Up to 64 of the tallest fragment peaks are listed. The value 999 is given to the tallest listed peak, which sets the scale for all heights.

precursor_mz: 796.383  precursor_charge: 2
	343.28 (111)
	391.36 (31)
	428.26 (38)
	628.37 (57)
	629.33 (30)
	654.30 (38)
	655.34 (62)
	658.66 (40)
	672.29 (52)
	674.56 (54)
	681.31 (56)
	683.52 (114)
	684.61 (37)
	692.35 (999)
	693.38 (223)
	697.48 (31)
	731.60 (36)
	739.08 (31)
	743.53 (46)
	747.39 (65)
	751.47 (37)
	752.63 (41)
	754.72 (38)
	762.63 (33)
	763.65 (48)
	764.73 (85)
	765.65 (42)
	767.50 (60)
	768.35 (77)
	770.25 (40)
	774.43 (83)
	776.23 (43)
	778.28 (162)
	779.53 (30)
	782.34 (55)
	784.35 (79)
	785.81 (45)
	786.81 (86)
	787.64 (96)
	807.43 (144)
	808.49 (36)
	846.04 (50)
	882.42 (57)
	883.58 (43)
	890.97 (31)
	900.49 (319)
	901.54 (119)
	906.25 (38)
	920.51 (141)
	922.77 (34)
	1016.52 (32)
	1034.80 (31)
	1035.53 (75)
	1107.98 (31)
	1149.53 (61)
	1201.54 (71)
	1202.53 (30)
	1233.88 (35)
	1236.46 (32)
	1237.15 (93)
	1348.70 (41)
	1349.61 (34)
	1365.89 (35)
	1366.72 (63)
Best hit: LLESNDLDPGFM(ox)PK
Posterior probability: 0.99
Mods: oxidation on M12; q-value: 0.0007; Species: Homo sapiens; Residues whose order the peaks leave open: E3-S4, P9-F11, P13-K14
Ions assigned:
y3	391.36
b6-H2O	654.30
b6-NH3	655.34
b6	672.29
y12++	683.52
y6	692.35
y6 13C	693.38
b7-H2O	767.50
b7-NH3	768.35
precursor-H2O++	787.64
y7	807.43
y7 13C	808.49
b8-H2O	882.42
b8	900.49
b8 13C	901.54
y8	920.51
y9	1035.53
y10	1149.53
b11	1201.54
b11 13C	1202.53
b12	1348.70
b12 13C	1349.61

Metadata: The biological material was derived from Homo sapiens. The enzyme used for digestion was trypsin. The fragmentation method was CID, and the measurements were made on LTQ Orbitrap Velos. MS2 resolution: low (0.5 m/z tolerance).